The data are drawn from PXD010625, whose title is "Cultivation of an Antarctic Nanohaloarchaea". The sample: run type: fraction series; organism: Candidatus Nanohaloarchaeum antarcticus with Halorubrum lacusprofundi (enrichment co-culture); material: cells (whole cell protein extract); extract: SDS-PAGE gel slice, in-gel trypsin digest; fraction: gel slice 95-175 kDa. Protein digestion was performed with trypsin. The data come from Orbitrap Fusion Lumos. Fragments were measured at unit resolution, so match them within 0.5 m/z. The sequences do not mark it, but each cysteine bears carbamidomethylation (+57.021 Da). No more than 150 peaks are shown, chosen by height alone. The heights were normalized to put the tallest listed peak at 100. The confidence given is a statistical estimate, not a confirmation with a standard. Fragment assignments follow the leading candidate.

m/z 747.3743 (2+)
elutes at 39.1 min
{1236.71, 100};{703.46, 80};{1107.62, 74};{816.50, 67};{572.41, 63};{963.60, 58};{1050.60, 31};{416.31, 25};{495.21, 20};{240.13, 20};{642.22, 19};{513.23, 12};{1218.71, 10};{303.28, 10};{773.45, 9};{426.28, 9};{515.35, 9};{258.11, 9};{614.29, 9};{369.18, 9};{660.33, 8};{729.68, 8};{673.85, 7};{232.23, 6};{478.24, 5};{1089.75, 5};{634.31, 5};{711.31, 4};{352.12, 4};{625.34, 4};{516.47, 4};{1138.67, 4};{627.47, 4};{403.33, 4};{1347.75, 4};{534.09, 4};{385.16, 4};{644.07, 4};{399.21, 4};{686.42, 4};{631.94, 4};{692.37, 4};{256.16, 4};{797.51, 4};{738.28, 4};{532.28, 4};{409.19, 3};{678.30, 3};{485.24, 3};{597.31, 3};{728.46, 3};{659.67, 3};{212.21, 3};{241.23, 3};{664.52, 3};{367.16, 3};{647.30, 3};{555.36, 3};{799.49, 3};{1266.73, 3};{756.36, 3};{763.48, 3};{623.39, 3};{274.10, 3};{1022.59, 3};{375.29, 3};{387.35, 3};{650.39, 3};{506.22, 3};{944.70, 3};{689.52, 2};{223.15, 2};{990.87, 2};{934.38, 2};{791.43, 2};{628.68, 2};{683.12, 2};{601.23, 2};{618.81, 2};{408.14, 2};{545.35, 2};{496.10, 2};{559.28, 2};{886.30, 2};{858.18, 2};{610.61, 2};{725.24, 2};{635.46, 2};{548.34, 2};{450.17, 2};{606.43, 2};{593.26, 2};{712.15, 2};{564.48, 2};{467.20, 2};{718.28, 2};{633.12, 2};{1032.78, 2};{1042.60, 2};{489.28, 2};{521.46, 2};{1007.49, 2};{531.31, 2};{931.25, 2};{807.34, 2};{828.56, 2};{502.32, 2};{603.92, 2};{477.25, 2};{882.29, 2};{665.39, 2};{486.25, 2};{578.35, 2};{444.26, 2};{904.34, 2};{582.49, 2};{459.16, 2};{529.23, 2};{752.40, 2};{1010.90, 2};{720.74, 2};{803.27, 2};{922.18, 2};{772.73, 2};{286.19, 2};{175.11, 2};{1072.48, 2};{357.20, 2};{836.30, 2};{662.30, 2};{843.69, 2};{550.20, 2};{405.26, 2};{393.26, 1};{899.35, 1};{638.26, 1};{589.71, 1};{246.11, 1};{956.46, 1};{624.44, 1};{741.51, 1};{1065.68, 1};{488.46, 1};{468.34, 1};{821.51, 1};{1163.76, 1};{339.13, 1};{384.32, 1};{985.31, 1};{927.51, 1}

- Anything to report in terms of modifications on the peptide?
  No modification to report.

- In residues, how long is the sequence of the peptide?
  Number of residues: 14.

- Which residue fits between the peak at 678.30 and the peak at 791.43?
  The observed gap, 113.13, agrees with the residue mass of leucine or isoleucine (L/I), 113.08.

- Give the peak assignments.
  y_2 at 232.23, y_3 at 303.28, y_4 at 416.31, y_5 at 515.35, y_6 at 572.41, y_7 at 703.46, y_8 at 816.50, y_9 at 963.60, y_10 at 1050.60, y_11 at 1107.62, y_12 at 1236.71, b_2 at 258.11, b_3 at 387.35, b_6 at 678.30, b_7 at 791.43, y_6-NH3 at 555.36, y_7-NH3 at 686.42, y_8-NH3 at 799.49, y_12-H2O at 1218.71, y_13-NH3 at 1347.75, b_2-H2O at 240.13, b_3-H2O at 369.18, b_4-H2O at 426.28, b_5-H2O at 513.23, b_6-H2O at 660.33, b_7-H2O at 773.45, a_6 at 650.39

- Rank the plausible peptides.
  {"EQEGSFLMGVLAGR": "confident, 99%"}

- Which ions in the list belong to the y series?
  y2, y3, y4, y5, y6, y7, y8, y9, y10, y11 and y12.

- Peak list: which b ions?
  b2, b3, b6 and b7.